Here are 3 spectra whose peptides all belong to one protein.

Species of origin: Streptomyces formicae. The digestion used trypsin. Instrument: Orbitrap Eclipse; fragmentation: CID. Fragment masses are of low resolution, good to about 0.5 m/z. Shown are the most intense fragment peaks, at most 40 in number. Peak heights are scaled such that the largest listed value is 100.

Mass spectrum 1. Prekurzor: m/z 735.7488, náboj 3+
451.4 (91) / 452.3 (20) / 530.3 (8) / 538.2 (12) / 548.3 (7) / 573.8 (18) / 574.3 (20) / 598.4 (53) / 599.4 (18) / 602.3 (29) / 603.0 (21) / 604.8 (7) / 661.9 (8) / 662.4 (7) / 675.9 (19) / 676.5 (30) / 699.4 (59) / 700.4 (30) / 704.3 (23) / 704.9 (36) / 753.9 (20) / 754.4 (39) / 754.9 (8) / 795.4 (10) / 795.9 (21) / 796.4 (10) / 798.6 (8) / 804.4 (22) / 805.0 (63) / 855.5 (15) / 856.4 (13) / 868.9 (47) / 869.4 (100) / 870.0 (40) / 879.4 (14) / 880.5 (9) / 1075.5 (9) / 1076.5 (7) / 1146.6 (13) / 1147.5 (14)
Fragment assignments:
y1 451.4
y1 13C 452.3
y7^2+ 530.3
b7^2+ 538.2
b8^2+ 574.3
y2 598.4
y2 13C 599.4
b9^2+ 602.3
b10^2+ 675.9
y3 699.4
y3 13C 700.4
b11^2+ 704.9
b12^2+ 754.4
y4 798.6
b13^2+ 804.4
y5 855.5
b14-H2O^2+ 868.9
b5 879.4
b5 13C 880.5
b7 1075.5
b7 13C 1076.5
b8 1146.6
Leading candidate: [TMTpro]-QGFQNPVAGFGVTFK[TMTpro] (99%)

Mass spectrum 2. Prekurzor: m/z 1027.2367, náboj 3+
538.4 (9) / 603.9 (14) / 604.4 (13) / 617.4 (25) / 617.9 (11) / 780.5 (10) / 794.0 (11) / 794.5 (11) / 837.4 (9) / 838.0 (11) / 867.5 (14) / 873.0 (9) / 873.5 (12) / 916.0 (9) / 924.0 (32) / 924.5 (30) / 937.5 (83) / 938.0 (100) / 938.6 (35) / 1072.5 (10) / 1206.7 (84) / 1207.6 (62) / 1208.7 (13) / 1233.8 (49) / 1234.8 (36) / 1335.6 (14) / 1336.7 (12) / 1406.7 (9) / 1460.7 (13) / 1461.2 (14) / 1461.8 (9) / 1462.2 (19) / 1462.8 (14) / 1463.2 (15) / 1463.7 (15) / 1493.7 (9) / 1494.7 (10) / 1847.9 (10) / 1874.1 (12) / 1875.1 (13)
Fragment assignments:
y2 538.4
y8^2+ 603.9
b6^2+ 617.4
y4 780.5
b9^2+ 794.0
b10^2+ 838.0
y5 867.5
b11^2+ 873.5
y14^2+ 924.0
b12^2+ 938.0
y17^2+ 1072.5
y8 1206.7
b6 1233.8
b6 13C 1234.8
y9 1335.6
y9 13C 1336.7
y10 1406.7
y11 1493.7
y11 13C 1494.7
b12 1874.1
b12 13C 1875.1
Leading candidate: [TMTpro]-SK[TMTpro]LPAQPQQSAEPNQSNQSK[TMTpro] (99%)

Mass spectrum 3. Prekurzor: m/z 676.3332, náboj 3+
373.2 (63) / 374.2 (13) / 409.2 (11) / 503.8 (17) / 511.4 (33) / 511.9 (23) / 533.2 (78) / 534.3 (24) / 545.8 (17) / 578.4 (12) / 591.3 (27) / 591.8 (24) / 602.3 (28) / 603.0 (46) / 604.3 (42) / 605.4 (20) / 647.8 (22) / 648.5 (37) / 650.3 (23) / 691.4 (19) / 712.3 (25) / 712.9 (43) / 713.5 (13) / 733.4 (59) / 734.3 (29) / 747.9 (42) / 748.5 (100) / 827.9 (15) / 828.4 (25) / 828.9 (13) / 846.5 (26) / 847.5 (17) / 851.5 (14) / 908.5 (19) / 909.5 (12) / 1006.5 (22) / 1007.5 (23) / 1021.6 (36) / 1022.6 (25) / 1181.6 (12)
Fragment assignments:
y3 373.2
y3 13C 374.2
y8^2+ 503.8
b6^2+ 511.4
y4 533.2
y4 13C 534.3
b2 578.4
b7^2+ 591.3
y5 604.3
y5 13C 605.4
b8^2+ 647.8
b3 691.4
b9^2+ 712.3
y6 733.4
y6 13C 734.3
b10^2+ 747.9
b11^2+ 827.9
y7 846.5
y7 13C 847.5
b4 851.5
b5 908.5
b5 13C 909.5
y8 1006.5
b6 1021.6
b6 13C 1022.6
b7 1181.6
Leading candidate: [TMTpro]-C[Carbamidomethyl]ILC[Carbamidomethyl]GLC[Carbamidomethyl]IEAC[Carbamidomethyl]PTR (99%)

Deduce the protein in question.
NADH-quinone oxidoreductase subunit I (nuoI, A0A291QE48).

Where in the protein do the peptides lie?
SKLPAQPQQSAEPNQSNQSK (14-33), QGFQNPVAGFGVTFK (34-48), CILCGLCIEACPTR (131-144).

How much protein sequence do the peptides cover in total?
49/237 residues (21%).